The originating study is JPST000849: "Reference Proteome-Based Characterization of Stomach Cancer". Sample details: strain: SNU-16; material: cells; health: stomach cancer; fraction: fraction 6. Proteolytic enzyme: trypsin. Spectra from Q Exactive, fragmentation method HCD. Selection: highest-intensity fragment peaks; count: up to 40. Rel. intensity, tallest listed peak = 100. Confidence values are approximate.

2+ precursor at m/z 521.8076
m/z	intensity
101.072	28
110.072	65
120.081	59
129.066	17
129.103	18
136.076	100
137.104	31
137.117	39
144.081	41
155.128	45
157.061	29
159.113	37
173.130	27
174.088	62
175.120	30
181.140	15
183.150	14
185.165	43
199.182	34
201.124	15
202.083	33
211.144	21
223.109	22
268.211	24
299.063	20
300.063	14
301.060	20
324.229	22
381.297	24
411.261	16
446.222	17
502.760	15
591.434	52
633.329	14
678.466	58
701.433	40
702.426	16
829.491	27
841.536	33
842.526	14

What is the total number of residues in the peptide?
9 residues long.

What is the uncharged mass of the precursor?
Evaluating 2 × (m/z − 1.00728) gives 1041.601 Da.

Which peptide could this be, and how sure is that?
* NSYSPLLLK[Label:13C(6)15N(2)] (99%)

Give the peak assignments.
155.128 -> y1; 268.211 -> y2; 381.297 -> y3; 591.434 -> y5; 678.466 -> y6; 841.536 -> y7; 202.083 -> b2; 137.117 -> y1-18; 174.088 -> a2; 324.229 -> PLL internal; 411.261 -> SPLL internal; 136.076 -> imm Y

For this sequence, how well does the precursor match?
The error is +5.4 ppm relative to the theoretical m/z of 521.8048.

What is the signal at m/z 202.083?
The signal at m/z 202.083 is annotated b2: the first 2 residues (NS), charge 1+.

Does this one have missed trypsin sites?
None present.